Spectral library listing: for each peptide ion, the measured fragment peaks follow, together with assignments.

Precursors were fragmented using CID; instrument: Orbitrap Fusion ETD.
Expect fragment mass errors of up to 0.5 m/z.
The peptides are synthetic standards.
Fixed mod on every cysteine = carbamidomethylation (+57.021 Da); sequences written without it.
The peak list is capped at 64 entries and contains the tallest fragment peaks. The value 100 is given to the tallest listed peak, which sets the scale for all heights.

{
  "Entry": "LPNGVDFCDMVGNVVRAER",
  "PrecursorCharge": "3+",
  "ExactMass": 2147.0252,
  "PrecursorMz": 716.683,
  "moz": [323.18, 351.15, 368.25, 450.94, 453.24, 464.22, 481.26, 483.22, 500.33, 510.45, 565.99, 596.29, 613.30, 623.37, 631.50, 640.92, 646.75, 653.20, 673.42, 674.50, 679.19, 680.40, 682.50, 688.64, 689.44, 694.60, 695.59, 698.02, 699.28, 700.31, 702.45, 703.50, 704.61, 705.40, 707.64, 708.41, 710.98, 777.05, 777.85, 825.56, 834.57, 835.41, 883.77, 884.48, 912.64, 913.51, 922.41, 923.42, 952.11, 953.59, 961.15, 961.99, 969.66, 970.55, 974.67, 975.52, 987.29, 987.90, 1003.55, 1004.52, 1009.69, 1018.30, 1019.26, 1035.47],
  "RelativeIntensity": [2, 2, 2, 2, 2, 1, 2, 2, 1, 2, 13, 3, 1, 3, 1, 2, 3, 1, 31, 2, 100, 2, 2, 5, 2, 2, 1, 4, 4, 2, 1, 9, 2, 3, 4, 2, 6, 24, 5, 1, 52, 9, 6, 7, 29, 6, 4, 3, 4, 1, 6, 2, 47, 11, 3, 2, 2, 1, 2, 2, 4, 11, 3, 1],
  "label": ["", "", "", "y8++", "", "", "", "", "", "", "y10++", "b6", "", "y11++", "", "", "", "", "", "", "y18+++", "", "", "", "", "", "", "", "", "", "", "y12++", "", "", "", "", "", "y13++", "", "", "y14++", "", "", "", "y16++", "", "", "", "", "", "", "", "y17++", "", "", "", "", "", "", "", "", "b9 or y18++", "", ""]
}
ID confidence: 99%

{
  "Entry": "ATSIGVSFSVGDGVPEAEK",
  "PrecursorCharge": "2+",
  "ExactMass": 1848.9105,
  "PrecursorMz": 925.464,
  "moz": [347.22, 501.23, 502.21, 511.32, 572.31, 573.27, 574.21, 575.18, 629.29, 630.30, 672.33, 716.39, 729.30, 730.30, 745.39, 795.62, 796.53, 811.57, 829.40, 832.45, 833.59, 839.52, 844.38, 845.33, 850.38, 893.71, 894.50, 897.45, 901.36, 902.38, 903.58, 907.55, 908.46, 916.66, 917.46, 988.40, 1000.44, 1001.41, 1087.47, 1088.46, 1121.51, 1122.48, 1135.51, 1178.56, 1231.52, 1232.55, 1234.49, 1235.58, 1241.54, 1242.63, 1259.55, 1260.53, 1261.63, 1277.59, 1278.58, 1279.57, 1321.58, 1322.57, 1323.55, 1349.61, 1350.61, 1477.64, 1478.63, 1704.76],
  "RelativeIntensity": [5, 12, 4, 4, 4, 100, 25, 4, 10, 5, 4, 9, 12, 4, 6, 5, 5, 4, 5, 5, 6, 5, 10, 4, 4, 11, 5, 7, 35, 16, 6, 15, 9, 20, 4, 4, 9, 7, 19, 10, 5, 5, 4, 4, 4, 4, 9, 7, 10, 8, 31, 25, 5, 41, 29, 4, 22, 19, 4, 7, 5, 6, 6, 4],
  "label": ["y3", "a6", "", "b6-H2O", "", "y5", "y5 13C", "", "", "", "y6", "", "y7", "y7 13C", "b8-H2O", "", "", "", "", "b9-H2O", "", "y17++", "y8", "y8 13C", "b9", "", "", "", "y9", "y9 13C", "", "", "", "parent-H2O++", "", "b11-H2O", "y10", "y10 13C", "y11", "y11 13C", "b12", "b12 13C", "", "b13", "", "", "y12", "y12 13C", "", "", "b14-H2O", "b14-H2O 13C", "", "b14", "b14 13C", "", "y13", "y13 13C", "", "", "", "y15", "y15 13C", ""]
}
ID confidence: 99%

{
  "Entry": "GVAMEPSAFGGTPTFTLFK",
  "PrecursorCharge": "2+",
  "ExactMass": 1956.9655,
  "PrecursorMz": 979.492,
  "moz": [339.16, 412.24, 460.22, 470.21, 488.22, 489.20, 508.32, 725.29, 727.09, 735.84, 736.51, 743.32, 744.30, 800.57, 801.54, 853.45, 854.49, 855.43, 857.52, 865.84, 866.66, 872.37, 873.40, 890.41, 891.39, 892.51, 901.78, 913.58, 946.44, 947.42, 948.39, 954.51, 955.56, 961.77, 970.65, 1011.50, 1012.50, 1013.57, 1045.51, 1068.57, 1069.53, 1070.53, 1087.43, 1088.45, 1105.46, 1106.45, 1158.55, 1159.53, 1215.60, 1216.59, 1217.58, 1286.58, 1287.64, 1373.66, 1374.63, 1451.61, 1452.69, 1453.72, 1470.78, 1471.69, 1472.76, 1599.70, 1600.67, 1665.71],
  "RelativeIntensity": [4, 4, 6, 4, 13, 4, 5, 5, 9, 24, 37, 14, 6, 20, 5, 31, 17, 3, 3, 4, 8, 6, 4, 23, 12, 6, 12, 4, 4, 11, 6, 7, 5, 6, 8, 14, 12, 3, 5, 55, 34, 6, 7, 5, 13, 9, 6, 4, 35, 30, 6, 7, 6, 4, 4, 4, 7, 8, 95, 100, 21, 7, 10, 3],
  "label": ["", "", "a5", "b5-H2O", "b5", "b5 13C", "y4", "b8-H2O", "y14-H2O++", "y14++", "", "b8", "b8 13C", "y15++", "", "y7", "y7 13C", "", "", "y16++", "", "b9-H2O", "", "b9", "b9 13C", "", "y17++", "", "", "b10", "b10 13C", "y8", "y8 13C", "", "parent-H2O++", "y9", "", "", "", "y10", "y10 13C", "", "b12-H2O", "b12-H2O 13C", "b12", "b12 13C", "", "", "y11", "y11 13C", "", "", "", "y13", "y13 13C", "", "y14-H2O", "y14-NH3", "y14", "y14 13C", "", "y15", "", ""]
}
ID confidence: 99%